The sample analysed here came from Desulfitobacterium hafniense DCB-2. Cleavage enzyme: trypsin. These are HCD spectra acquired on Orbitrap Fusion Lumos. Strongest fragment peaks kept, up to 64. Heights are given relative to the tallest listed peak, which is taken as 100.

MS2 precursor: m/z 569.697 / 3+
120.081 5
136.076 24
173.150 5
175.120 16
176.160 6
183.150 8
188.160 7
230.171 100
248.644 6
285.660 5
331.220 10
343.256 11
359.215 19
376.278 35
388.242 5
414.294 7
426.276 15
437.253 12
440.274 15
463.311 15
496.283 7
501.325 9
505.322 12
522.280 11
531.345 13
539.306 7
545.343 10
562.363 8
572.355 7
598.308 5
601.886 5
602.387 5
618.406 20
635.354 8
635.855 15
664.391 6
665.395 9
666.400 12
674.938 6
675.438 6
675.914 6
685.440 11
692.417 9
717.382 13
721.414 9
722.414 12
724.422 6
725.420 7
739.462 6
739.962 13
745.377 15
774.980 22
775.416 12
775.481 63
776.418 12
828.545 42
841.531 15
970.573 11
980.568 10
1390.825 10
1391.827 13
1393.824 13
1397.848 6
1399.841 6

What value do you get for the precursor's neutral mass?
It is 1706.069 Da, since (m/z − 1.00728) × 3 gives that value.

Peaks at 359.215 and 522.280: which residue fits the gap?
Difference 163.065, in line with tyrosine (Y) (residue mass 163.063).

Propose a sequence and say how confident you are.
[+229.1629]-EYK[+229.1629]PILEK[+229.1629] (0.99)

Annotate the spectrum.
| m/z | ion |
|---|---|
| 376.278 | y_1 |
| 505.322 | y_2 |
| 618.406 | y_3 |
| 828.545 | y_5 |
| 674.938 | y_7++ |
| 359.215 | b_1 |
| 522.280 | b_2 |
| 440.274 | b_3++ |
| 545.343 | b_5++ |
| 601.886 | b_6++ |
| 331.220 | a_1 |
| 136.076 | immonium Y |
| 230.171 | tag ion |
| 602.387 | b_6++ iso1 |
| 675.438 | y_7++ iso1 |